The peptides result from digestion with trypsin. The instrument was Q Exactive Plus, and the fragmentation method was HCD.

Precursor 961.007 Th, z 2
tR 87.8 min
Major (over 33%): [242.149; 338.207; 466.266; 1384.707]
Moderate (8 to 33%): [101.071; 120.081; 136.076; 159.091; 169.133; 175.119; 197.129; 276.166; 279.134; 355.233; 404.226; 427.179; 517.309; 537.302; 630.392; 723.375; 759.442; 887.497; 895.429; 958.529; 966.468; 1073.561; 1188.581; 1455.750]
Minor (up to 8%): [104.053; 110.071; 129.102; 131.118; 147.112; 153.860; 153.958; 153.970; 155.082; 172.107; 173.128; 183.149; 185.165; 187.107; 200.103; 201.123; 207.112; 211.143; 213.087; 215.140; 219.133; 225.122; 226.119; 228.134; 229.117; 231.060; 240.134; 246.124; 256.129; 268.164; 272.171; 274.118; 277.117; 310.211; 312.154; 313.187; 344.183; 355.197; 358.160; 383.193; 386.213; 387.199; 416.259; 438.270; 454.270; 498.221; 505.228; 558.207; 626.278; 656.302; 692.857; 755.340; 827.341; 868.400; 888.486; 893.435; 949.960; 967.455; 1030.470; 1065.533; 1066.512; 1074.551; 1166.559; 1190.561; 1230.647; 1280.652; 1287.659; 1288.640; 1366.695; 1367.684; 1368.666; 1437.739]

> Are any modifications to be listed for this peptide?
Yes, this peptide carries cyclisation to pyroglutamate on the N-terminus.

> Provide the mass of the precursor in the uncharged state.
1919.999 Da, from (m/z − 1.00728) × 2.

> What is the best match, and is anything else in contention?
[Gln->pyro-Glu]-QLLQAPVDDAQEILQTR
Posterior probability: 99%

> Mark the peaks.
imm(Q) 101.071, internal-QA-CO 172.107, y1 175.119, a2 197.129, internal-QA 200.103, b2-H2O 207.112, b2 225.122, internal-DD 231.060, internal-LQ 242.149, internal-APV 268.164, y2 276.166, a3 310.211, internal-PVD 312.154, internal-LQA 313.187, b3 338.207, internal-LLQ 355.233, internal-APVD 383.193, y3-H2O 386.213, y3-NH3 387.199, y3 404.226, internal-PVDD 427.179, a4 438.270, b4 466.266, internal-PVDDA 498.221, y4 517.309, b5 537.302, internal-PVDDAQ 626.278, y5 630.392, y12^2 692.857, y6 759.442, y7 887.497, y8 958.529, y9 1073.561, y10 1188.581, y11 1287.659, y12-H2O 1366.695, y12-NH3 1367.684, y12 1384.707, y13-H2O 1437.739, y13 1455.750